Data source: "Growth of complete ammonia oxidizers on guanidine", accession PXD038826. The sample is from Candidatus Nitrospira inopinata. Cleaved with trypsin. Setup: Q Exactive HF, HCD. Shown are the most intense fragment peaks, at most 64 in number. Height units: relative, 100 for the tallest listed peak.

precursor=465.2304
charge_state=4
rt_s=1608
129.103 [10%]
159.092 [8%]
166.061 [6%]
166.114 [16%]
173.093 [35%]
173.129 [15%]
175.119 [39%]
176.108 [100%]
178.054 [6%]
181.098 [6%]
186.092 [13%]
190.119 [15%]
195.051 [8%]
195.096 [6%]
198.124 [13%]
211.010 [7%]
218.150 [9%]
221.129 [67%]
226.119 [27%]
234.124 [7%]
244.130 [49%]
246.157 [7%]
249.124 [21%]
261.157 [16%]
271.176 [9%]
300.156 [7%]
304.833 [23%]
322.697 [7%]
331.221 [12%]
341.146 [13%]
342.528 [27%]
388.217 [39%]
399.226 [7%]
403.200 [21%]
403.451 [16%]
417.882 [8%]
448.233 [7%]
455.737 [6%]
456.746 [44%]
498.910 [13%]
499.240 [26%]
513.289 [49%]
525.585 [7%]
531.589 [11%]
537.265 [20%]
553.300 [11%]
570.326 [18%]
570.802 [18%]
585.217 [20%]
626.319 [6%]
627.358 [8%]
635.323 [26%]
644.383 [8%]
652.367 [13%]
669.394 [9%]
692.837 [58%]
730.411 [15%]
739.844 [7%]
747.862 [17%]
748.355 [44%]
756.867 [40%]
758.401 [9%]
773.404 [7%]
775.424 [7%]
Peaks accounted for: 166.11 y(2)(2+), 175.12 y(1), 198.12 internal PQ-CO, 221.13 a(2), 226.12 internal PQ, 249.12 b(2), 304.83 y(7)(3+), 322.70 y(5)(2+), 331.22 y(2), 341.15 internal PQD, 342.53 y(8)(3+), 388.22 y(6)(2+), 403.20 y(13)(4+), 403.45 y(13)(4+) isotope, 448.23 y(7)-NH3(2+), 456.75 y(7)(2+), 513.29 y(8)(2+), 537.27 y(13)(3+), 570.80 y(9)(2+), 585.22 internal PQDED, 626.32 y(10)-H2O(2+), 627.36 y(5)-NH3, 635.32 y(10)(2+), 644.38 y(5), 692.84 y(11)(2+), 747.86 y(12)-H2O(2+), 748.36 y(12)-NH3(2+), 756.87 y(12)(2+), 758.40 y(6)-NH3, 775.42 y(6)
Leading candidate: FTPQDEDIHMAIERR (99%)
Elemental formula: C79H124N24O26S | Calculated monoisotopic mass: 1856.8839 Da | Precursor error: +4.6 ppm | Bond coverage: 11 of 14 | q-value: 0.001 | From protein: Argininosuccinate lyase (argH, A0A0S4KSE4) | Location: 90-104 | Precursor neutral mass: 1856.892 Da | Residues the ladder does not order: F1-T2, A11-E13